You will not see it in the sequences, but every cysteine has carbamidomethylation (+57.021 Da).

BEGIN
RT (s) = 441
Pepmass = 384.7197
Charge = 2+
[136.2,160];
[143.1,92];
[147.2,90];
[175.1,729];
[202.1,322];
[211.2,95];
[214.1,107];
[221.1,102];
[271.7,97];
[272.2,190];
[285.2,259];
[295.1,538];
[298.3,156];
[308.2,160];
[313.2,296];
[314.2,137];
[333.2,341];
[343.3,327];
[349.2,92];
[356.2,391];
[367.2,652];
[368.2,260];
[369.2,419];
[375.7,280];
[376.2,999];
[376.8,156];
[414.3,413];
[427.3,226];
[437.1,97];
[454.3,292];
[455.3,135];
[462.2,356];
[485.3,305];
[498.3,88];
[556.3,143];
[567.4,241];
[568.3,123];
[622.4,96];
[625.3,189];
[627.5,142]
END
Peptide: SNIGHLK (likely)
Assigned peaks: 147.2 (y1) | 202.1 (b2) | 298.3 (b3-NH3) | 375.7 (prec-H2O++) | 454.3 (y4) | 567.4 (y5) | 622.4 (b6)

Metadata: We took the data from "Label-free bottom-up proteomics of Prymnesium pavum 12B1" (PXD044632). Organism(s): Prymnesium parvum. Conditions of this sample: strain: 12B1; material: lyophilized cell pellet; extract: tryptic peptides (urea/SDS lysate). Protease: trypsin. Fragmentation by CID; spectra measured on Orbitrap Fusion. Fragment m/z values are accurate only to about 0.5.